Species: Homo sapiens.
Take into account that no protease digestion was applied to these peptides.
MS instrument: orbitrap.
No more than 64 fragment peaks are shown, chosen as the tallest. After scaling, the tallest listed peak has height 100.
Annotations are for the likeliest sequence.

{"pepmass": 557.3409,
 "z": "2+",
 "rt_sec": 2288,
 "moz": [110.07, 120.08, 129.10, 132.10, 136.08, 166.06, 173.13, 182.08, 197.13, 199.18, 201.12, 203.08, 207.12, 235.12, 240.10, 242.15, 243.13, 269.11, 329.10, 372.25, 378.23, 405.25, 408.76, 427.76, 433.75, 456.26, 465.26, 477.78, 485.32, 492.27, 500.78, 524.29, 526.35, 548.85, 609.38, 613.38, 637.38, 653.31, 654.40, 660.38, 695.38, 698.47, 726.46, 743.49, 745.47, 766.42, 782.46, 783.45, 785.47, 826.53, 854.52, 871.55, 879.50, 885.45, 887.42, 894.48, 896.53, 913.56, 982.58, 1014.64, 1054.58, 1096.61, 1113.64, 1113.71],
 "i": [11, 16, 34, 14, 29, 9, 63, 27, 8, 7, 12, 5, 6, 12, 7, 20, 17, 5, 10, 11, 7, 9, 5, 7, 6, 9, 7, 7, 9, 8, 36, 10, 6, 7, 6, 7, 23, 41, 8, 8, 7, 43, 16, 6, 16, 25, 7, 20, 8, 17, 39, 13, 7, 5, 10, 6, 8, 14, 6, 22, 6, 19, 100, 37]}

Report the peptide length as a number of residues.
Number of residues: 9.

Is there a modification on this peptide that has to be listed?
Modifications to report: none.

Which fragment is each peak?
132.10 (y1), 785.47 (y6), 913.56 (y7), 201.12 (b2), 485.32 (b4), 613.38 (b5), 726.46 (b6), 854.52 (b7), 427.76 (b7++), 982.58 (b8), 242.15 (y2-H2O), 243.13 (y2-NH3), 896.53 (y7-NH3), 173.13 (a2), 698.47 (a6), 826.53 (a7), 526.35 (int LKRQ)

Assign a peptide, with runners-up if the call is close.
{"SLKRQLQQL": "99%"}